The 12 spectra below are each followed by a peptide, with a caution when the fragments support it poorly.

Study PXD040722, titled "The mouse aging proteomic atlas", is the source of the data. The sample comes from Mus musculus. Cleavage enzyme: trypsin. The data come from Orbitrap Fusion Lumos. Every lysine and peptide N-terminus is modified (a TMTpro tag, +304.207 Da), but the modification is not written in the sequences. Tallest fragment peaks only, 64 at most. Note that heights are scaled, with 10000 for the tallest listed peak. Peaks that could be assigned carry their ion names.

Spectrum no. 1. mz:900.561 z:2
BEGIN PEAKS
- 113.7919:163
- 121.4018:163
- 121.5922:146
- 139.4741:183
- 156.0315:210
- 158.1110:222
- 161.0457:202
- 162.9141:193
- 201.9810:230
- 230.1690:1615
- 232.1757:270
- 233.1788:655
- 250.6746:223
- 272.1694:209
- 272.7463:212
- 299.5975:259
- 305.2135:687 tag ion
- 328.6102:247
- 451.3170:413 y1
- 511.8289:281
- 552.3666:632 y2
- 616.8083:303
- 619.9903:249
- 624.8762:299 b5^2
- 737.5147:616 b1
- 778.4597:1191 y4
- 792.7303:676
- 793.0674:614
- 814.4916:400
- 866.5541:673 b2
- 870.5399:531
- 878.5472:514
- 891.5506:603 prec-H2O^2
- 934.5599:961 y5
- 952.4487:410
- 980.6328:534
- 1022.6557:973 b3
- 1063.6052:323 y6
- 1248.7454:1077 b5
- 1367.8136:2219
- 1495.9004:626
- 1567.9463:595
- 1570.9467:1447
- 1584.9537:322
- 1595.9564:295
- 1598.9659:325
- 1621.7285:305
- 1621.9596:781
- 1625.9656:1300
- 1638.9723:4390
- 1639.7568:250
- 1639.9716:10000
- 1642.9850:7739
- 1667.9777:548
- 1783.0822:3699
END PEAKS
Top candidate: KERPETK [medium]

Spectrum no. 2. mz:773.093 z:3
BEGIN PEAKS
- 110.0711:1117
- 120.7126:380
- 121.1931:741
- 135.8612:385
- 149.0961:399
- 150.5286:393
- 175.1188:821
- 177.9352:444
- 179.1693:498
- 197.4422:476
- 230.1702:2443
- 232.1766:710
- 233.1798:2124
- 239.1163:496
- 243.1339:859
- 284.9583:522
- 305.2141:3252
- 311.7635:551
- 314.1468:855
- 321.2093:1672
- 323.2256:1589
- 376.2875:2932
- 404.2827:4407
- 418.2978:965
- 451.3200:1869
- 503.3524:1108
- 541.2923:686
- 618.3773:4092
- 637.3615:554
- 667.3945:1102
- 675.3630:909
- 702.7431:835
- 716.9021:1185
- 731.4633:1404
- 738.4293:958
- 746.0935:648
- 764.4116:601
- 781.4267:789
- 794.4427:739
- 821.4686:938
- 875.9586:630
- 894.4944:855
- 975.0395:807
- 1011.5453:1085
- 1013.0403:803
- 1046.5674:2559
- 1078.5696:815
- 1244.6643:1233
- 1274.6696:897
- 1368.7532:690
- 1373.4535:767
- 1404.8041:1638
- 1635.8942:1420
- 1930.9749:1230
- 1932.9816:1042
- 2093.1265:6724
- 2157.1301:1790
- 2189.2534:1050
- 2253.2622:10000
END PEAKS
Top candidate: no reliable match

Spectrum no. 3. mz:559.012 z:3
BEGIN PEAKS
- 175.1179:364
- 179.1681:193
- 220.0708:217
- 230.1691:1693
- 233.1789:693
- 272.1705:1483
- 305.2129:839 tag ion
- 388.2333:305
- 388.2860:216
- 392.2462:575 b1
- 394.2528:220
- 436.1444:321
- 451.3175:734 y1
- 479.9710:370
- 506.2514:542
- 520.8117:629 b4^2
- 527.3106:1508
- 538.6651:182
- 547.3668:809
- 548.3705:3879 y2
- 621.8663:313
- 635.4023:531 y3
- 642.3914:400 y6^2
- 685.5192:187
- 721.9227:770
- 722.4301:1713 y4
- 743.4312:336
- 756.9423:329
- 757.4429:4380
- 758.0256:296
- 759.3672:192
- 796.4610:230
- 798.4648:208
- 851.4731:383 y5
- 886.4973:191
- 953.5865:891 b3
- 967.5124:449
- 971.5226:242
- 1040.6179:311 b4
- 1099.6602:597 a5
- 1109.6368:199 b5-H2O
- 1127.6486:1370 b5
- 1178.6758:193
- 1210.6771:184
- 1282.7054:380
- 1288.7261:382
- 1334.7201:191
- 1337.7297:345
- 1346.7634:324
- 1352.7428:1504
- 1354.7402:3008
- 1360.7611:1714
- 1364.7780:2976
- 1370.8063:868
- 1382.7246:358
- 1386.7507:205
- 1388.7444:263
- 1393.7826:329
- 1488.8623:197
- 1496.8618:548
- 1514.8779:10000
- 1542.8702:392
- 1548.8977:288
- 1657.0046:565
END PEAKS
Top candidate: SKESSPK [fairly high]
Modifications: only the fixed ones; Monoisotopic mass: 1674.0134 Da

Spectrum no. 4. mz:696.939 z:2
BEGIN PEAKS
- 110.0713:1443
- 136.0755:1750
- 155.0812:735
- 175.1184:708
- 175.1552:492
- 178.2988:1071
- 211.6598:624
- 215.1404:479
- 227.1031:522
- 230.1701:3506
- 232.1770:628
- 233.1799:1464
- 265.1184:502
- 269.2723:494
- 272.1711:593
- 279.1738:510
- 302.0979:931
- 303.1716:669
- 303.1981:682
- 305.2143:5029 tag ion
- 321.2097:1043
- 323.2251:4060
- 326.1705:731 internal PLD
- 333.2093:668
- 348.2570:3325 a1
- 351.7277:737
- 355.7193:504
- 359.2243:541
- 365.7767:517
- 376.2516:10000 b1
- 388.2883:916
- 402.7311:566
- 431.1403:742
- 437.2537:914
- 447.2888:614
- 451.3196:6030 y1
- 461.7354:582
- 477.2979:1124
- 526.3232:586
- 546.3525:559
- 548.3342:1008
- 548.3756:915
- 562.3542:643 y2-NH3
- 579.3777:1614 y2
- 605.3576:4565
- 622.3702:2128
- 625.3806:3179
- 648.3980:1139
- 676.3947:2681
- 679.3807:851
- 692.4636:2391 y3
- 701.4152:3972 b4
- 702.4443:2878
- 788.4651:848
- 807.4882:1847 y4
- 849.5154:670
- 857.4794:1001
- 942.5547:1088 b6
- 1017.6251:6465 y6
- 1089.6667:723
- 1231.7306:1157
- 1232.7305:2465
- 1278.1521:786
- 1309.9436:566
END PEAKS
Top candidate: APLDIQK [medium]

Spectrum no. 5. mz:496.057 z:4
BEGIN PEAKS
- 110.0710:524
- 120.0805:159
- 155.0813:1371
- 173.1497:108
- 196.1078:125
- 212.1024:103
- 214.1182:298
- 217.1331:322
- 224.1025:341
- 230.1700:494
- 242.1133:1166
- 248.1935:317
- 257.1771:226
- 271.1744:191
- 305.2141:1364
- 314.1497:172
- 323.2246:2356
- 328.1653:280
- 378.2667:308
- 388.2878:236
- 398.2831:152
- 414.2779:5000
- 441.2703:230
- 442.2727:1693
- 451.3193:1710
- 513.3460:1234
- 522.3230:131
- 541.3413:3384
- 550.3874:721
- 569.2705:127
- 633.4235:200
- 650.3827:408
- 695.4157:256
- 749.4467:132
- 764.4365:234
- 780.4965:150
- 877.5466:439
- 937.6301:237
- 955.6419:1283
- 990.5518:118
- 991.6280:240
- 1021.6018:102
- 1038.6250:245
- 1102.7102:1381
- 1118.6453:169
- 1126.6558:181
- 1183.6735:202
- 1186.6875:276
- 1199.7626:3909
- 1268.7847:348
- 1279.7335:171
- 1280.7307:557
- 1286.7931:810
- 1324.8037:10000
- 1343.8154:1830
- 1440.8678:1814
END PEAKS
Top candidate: not identified

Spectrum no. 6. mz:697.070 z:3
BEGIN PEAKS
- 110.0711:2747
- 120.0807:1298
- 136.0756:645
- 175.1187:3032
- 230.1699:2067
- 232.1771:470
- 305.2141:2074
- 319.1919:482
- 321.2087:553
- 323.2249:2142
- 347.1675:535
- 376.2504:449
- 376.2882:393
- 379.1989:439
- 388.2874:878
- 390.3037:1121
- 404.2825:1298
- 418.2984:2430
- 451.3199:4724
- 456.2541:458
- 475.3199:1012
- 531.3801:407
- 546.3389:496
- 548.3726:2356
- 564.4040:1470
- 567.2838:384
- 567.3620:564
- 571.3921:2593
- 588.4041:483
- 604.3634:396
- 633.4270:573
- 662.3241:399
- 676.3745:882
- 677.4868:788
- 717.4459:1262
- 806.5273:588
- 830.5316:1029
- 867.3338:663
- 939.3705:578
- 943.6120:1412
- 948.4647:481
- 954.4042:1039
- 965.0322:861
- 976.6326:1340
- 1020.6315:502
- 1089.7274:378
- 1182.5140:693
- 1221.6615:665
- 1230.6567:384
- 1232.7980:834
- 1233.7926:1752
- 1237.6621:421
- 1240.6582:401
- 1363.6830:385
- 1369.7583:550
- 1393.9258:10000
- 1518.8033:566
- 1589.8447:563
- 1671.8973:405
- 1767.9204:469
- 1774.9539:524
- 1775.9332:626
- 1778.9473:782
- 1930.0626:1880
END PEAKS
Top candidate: not identified

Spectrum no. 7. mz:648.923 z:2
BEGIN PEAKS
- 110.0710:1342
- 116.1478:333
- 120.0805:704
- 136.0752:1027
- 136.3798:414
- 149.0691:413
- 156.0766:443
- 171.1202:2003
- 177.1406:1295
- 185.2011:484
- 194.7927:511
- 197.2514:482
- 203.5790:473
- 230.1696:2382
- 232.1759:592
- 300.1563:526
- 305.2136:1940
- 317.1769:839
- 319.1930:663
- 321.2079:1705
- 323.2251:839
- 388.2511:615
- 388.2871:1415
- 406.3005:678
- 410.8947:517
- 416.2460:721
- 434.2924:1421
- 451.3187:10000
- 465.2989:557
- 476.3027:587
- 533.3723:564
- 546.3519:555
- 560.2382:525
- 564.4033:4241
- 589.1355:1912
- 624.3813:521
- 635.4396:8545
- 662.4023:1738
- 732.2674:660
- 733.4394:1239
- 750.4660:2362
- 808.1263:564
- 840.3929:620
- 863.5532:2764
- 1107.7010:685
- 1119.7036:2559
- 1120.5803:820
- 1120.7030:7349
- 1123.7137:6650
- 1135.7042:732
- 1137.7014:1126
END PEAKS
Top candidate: unidentified

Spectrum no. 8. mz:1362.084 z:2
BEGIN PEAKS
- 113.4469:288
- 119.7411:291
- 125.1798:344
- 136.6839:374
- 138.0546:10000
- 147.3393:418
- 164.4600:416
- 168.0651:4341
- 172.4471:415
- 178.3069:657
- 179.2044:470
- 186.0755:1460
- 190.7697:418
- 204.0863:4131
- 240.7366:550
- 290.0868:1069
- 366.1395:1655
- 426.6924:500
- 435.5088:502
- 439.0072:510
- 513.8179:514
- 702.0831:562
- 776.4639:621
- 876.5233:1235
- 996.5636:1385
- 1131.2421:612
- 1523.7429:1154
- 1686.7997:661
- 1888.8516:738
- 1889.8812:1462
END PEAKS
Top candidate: unidentified

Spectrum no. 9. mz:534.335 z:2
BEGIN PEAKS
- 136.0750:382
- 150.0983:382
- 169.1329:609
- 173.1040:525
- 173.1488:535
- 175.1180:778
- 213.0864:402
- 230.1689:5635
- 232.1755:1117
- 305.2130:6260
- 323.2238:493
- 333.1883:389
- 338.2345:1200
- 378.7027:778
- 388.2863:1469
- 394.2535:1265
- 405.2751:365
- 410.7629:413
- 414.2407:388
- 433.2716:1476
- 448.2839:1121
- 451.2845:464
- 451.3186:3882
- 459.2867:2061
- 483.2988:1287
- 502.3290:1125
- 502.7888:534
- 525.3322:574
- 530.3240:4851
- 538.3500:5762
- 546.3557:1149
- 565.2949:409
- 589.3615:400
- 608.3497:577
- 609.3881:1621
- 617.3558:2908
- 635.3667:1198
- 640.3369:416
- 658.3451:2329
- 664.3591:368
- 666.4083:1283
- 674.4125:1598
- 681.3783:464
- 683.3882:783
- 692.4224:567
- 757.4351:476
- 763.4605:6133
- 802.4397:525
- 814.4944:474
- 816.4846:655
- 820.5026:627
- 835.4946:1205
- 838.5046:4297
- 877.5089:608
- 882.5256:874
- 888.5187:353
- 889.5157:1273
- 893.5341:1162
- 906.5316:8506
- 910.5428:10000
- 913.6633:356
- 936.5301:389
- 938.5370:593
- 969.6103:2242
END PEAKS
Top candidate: no reliable match

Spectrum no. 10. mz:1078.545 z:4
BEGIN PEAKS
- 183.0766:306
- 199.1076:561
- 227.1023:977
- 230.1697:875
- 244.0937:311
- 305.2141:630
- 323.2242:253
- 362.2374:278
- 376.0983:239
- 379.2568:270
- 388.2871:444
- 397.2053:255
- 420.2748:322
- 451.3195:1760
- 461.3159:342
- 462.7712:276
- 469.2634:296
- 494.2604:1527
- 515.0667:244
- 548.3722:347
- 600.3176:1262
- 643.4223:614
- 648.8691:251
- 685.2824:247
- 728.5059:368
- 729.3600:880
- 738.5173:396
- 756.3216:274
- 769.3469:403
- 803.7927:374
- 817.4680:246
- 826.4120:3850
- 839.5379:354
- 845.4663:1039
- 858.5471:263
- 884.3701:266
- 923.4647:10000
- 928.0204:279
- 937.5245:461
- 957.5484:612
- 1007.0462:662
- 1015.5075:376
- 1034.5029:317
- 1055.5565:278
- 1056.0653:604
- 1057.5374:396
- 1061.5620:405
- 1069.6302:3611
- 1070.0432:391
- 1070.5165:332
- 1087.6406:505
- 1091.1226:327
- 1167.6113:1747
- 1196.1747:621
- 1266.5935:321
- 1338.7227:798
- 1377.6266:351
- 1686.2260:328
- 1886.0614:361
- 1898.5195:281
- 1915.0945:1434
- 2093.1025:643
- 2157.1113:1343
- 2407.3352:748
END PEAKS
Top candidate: no reliable match

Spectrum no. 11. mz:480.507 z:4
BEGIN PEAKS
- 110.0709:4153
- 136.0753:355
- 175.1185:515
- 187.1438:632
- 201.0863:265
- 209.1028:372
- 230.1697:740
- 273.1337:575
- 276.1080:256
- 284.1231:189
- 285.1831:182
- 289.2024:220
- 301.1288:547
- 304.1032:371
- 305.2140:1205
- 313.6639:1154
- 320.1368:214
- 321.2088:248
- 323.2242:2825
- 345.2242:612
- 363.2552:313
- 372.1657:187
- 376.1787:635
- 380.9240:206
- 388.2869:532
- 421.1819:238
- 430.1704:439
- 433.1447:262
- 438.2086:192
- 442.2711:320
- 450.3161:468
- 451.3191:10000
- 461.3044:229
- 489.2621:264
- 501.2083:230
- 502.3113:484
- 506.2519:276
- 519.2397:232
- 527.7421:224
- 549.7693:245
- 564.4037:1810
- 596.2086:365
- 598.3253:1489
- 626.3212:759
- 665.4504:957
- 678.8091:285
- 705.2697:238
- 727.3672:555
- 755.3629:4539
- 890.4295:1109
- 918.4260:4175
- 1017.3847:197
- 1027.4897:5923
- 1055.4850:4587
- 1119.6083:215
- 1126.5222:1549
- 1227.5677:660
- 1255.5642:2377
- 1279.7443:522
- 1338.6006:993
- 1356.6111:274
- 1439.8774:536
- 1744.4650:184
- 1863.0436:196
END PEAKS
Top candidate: unknown

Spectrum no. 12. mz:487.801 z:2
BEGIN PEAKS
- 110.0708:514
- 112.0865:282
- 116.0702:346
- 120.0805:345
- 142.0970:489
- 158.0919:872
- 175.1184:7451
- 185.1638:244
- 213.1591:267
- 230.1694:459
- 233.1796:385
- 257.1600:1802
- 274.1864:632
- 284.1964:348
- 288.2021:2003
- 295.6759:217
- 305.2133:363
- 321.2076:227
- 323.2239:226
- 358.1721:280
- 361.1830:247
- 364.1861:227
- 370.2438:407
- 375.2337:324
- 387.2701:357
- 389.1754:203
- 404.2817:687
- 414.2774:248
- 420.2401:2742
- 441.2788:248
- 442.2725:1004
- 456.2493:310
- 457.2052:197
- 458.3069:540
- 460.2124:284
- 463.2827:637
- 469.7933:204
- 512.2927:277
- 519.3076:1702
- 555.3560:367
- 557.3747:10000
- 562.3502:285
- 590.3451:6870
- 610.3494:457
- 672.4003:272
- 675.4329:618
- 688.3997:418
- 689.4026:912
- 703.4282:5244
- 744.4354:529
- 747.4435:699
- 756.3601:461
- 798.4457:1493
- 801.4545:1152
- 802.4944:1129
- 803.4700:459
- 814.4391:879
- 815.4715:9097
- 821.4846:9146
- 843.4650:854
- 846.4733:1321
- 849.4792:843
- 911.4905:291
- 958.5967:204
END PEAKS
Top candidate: unknown